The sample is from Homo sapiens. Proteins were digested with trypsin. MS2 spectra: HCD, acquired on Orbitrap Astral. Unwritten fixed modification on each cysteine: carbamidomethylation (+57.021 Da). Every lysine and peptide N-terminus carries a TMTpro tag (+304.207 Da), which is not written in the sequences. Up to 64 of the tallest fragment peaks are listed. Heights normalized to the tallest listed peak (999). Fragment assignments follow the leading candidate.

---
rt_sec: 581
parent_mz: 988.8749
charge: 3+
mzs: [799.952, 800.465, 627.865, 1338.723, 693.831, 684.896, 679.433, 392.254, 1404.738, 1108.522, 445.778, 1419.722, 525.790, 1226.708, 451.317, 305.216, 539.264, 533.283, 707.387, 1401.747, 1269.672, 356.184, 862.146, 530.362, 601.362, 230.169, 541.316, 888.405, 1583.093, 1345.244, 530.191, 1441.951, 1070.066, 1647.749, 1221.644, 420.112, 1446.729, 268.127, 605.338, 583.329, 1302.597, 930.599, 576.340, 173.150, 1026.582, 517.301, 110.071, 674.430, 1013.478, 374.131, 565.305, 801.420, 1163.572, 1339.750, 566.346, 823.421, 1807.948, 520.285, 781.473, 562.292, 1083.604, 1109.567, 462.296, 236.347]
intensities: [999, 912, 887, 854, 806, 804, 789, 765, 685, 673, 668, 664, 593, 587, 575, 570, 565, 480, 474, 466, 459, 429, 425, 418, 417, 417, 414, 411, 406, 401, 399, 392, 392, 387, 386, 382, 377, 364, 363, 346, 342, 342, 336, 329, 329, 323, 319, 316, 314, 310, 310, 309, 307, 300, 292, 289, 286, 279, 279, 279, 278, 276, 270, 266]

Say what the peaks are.
451.317 -> y1 +K, 566.346 -> y2 +D, 679.433 -> y3 +I, 1026.582 -> y6 +AEF, 1338.723 -> y10, 707.387 -> b4, 627.865 -> b6++ +DK, 1070.066 -> b15++, 305.216 -> intact tag

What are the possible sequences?
SSLDDKPQFPGASAEFIDK
Confidence in the match: firm, 99%

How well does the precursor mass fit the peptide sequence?
The calculated m/z comes out at 988.8760, for an error of -1.1 ppm.